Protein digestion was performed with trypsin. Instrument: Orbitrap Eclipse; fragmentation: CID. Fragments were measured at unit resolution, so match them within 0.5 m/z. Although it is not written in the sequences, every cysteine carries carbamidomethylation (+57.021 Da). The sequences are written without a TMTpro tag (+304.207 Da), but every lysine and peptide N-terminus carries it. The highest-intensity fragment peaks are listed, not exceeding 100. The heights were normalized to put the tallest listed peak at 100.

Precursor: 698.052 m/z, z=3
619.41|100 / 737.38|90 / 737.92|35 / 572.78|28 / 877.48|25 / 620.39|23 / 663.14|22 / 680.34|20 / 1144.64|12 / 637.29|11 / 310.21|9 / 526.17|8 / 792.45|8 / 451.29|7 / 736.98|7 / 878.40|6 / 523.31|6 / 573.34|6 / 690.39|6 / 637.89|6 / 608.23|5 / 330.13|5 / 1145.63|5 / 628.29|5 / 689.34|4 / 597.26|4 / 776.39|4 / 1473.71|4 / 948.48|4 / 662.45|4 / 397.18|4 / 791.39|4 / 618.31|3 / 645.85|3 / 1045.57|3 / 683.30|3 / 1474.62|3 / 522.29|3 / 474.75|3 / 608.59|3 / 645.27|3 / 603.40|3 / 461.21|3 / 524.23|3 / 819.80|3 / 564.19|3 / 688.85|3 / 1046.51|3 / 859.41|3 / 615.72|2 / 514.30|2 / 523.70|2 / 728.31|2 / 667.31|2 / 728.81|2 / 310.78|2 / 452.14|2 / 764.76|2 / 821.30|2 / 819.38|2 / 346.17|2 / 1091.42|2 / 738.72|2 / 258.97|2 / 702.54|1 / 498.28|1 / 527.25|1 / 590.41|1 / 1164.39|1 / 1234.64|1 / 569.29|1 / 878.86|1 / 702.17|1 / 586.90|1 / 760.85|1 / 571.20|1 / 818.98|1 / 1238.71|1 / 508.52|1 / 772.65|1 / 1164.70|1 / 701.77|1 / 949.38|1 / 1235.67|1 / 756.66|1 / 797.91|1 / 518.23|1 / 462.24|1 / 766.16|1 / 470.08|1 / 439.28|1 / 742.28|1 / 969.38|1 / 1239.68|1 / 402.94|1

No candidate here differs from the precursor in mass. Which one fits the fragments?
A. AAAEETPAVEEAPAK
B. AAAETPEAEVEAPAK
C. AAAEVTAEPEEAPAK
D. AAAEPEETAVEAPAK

Choice A (AAAEETPAVEEAPAK).

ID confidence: 99%
Fragment annotation:
y3^2	310.21
y1	451.29
y1 iso1	452.14
y6^2	474.75
b8-18^2	514.30
y2	522.29
b8^2	523.31
b9^2	572.78
y9^2	608.59
y3	619.41
y3 iso1	620.39
b10-18^2	628.29
b10^2	637.29
y4	690.39
b12^2	737.38
b5	776.39
b6	877.48
b6 iso1	878.40
y6	948.48
y6 iso1	949.38
b8	1045.57
b8 iso1	1046.51
b9	1144.64
b9 iso1	1145.63
b12	1473.71
b12 iso1	1474.62